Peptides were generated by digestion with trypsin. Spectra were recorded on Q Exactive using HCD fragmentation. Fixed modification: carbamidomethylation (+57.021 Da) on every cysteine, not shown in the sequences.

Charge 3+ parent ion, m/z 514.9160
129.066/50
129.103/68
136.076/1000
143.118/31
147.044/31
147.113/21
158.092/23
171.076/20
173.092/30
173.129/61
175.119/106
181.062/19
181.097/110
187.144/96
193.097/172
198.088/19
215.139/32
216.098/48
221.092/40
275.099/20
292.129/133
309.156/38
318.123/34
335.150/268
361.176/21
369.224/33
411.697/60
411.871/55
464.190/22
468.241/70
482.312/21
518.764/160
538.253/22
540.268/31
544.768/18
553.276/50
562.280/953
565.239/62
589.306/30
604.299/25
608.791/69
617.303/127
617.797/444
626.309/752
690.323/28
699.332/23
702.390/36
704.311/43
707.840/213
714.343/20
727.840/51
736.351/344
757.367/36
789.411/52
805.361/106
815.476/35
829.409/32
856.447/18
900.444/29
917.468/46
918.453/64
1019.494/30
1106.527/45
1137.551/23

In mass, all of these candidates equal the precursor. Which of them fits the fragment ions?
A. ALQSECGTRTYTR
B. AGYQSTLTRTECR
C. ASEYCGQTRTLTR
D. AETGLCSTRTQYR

The answer is AGYQSTLTRTECR, option B. Count the b and y ions that match: 3 for A, 14 for B, 2 for C and 2 for D.

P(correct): 99%
Peak labels:
129.07 b2+
136.08 imm(Y)
158.09 y1-NH3+
175.12 y1+
187.14 int(TL-CO)
193.10 int(GY-CO)
198.09 int(QS-H2O)
215.14 int(TL)
216.10 int(QS)
221.09 int(GY)
292.13 b3+
318.12 y2-NH3+
335.15 y2+
361.18 y5++
411.70 y6++
464.19 y3+
468.24 y7++
518.76 y8++
553.28 y9-H2O++
562.28 y9++
565.24 y4+
617.30 y10-H2O++
617.80 y10-NH3++
626.31 y10++
699.33 y11-NH3++
704.31 y5-NH3+
707.84 y11++
727.84 y12-NH3++
736.35 y12++
917.47 y7-H2O+
918.45 y7-NH3+
1019.49 y8-NH3+
1106.53 y9-NH3+